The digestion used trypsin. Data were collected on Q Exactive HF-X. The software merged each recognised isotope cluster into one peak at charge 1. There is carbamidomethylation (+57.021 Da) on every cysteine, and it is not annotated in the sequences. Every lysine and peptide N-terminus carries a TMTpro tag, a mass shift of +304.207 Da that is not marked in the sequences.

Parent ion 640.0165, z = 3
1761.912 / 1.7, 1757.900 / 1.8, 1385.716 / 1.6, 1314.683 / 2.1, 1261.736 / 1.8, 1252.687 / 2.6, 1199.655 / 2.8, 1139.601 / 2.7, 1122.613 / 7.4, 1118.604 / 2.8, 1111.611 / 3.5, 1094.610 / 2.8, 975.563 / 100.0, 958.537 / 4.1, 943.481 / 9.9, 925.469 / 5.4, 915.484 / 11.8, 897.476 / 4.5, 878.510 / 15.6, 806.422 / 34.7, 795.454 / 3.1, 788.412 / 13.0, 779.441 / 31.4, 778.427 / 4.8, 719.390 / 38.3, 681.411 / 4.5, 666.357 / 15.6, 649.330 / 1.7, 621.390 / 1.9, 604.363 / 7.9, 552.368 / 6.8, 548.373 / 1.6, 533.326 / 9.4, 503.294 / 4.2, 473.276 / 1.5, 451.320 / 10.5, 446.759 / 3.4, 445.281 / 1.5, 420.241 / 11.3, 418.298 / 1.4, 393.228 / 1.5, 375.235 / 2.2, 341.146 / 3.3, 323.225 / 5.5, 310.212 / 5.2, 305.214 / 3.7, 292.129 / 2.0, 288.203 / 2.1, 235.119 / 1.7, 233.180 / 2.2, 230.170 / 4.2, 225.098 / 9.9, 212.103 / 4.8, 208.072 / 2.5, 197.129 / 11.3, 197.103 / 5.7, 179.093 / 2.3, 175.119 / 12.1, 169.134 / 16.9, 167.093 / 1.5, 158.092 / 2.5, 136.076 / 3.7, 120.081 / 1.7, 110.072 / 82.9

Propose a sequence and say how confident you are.
  DLADSHPVLYQSLR (0.99)

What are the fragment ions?
imm(H) 110.072; imm(Y) 136.076; y1-NH3 158.092; internal PV-CO 169.134; y1 175.119; internal SH-CO 197.103; internal PV 197.129; internal SH 225.098; internal HP 235.119; y2 288.203; internal YQ 292.129; intact tag 305.214; internal PVL 310.212; y3 375.235; b1 420.241; internal PVLY 473.276; y4 503.294; b2 533.326; b3 604.363; y5-NH3 649.330; y5 666.357; b4 719.390; a5 778.427; y6 779.441; b5-H2O 788.412; b5 806.422; y7 878.510; a6 915.484; b6-H2O 925.469; b6 943.481; y8-NH3 958.537; y8 975.563; y9-H2O 1094.610; a8 1111.611; b8 1139.601; y10 1199.655; b9 1252.687; y11 1314.683; y12 1385.716